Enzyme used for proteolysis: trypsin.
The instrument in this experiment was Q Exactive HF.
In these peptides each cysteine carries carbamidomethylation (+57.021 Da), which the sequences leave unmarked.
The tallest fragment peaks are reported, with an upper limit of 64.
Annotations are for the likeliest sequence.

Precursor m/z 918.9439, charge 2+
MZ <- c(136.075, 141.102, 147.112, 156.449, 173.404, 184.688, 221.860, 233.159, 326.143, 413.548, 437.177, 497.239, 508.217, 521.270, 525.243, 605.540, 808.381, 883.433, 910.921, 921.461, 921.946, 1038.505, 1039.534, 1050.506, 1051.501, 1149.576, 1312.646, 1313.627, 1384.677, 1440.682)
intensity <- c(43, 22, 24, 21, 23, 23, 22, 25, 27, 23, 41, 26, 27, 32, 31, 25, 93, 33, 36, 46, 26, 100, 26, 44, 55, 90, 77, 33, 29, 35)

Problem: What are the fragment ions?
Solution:
- y(1), 147.112
- y(5), 521.270
- y(8), 808.381
- y(9), 921.461
- y(10), 1050.506
- y(11), 1149.576
- y(12), 1312.646
- y(14), 1440.682
- y(17)^2, 883.433
- b(6), 525.243
- b(5)-17, 437.177
- b(6)-17, 508.217
- a(2), 141.102
- int PNN, 326.143
- immonium Y, 136.075
- y(10)+i, 1051.501

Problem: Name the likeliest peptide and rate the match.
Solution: APNNGAYVEIGETGSMVK
Probability: 99%

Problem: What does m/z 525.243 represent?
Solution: The signal at m/z 525.243 corresponds to b(6), namely the first 6 residues (APNNGA), charge 1+.

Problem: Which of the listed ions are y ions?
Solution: y1, y5, y8, y9, y10, y11, y12, y14 and y17.

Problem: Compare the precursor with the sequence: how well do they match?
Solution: theoretical_mz=918.9435; error=+0.5 ppm.

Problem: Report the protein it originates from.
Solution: YjzC family protein (BATR1942_03260, A0ABM5LUS6), residues 13 to 30.